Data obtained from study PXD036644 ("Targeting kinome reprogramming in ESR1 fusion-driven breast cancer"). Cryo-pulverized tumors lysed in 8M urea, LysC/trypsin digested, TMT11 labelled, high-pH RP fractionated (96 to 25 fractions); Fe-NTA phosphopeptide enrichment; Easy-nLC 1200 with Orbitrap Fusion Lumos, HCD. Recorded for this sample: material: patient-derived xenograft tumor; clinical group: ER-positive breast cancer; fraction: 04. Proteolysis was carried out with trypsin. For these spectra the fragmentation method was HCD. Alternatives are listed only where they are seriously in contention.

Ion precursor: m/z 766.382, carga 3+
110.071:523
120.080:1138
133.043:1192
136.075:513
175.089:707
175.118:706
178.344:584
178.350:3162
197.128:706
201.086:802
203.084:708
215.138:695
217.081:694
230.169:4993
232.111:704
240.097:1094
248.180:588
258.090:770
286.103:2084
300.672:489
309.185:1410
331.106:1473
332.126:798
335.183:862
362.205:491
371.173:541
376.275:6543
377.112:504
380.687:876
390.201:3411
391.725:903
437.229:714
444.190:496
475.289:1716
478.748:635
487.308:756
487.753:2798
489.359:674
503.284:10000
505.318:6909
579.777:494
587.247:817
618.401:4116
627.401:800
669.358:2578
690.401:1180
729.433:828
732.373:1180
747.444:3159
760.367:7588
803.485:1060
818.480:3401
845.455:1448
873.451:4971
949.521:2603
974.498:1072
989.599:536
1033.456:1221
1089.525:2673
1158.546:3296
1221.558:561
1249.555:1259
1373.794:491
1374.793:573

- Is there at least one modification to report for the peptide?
  Yes, list a TMT 6/10/11-plex tag on the N-terminus, carbamidomethylation on C1, carbamidomethylation on C4, carbamidomethylation on C8 and a TMT 6/10/11-plex tag on K15.

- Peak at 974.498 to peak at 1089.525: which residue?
  A residue mass of 115.027, that of aspartate (D), matches the observed gap of 115.027.

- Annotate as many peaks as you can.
  376.28: y1
505.32: y2
618.40: y3
747.44: y4
818.48: y5
949.52: y6
390.20: b1
503.28: b2
760.37: b4
873.45: b5
974.50: b6
1089.53: b7
1249.56: b8
487.31: y2-H2O
729.43: y4-H2O
362.21: a1
475.29: a2
732.37: a4
845.46: a5
1221.56: a8
175.09: MA-CO internal
197.13: IT-H2O internal
201.09: AE internal
203.08: MA internal
215.14: IT internal
217.08: TD internal
258.09: PC(cam) internal
332.13: MAE internal
371.17: IPC(cam) internal
377.11: TDC(cam) internal
587.25: PC(cam)ITD internal
133.04: imm. C(cam)
230.17: tag ion

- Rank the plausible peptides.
  (tmt)-C(cam)IPC(cam)ITDC(cam)VMAEIEK(tmt), high

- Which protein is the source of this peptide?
  rRNA-processing protein FCF1 homolog (FCF1, Q9Y324, Homo sapiens), residues 98 to 112; the same sequence is also encoded elsewhere (other genes: 1).

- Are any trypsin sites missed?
  Count: 0.

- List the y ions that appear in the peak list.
  y1, y2, y3, y4, y5 and y6.

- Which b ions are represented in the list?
  b1, b2, b4, b5, b6, b7 and b8.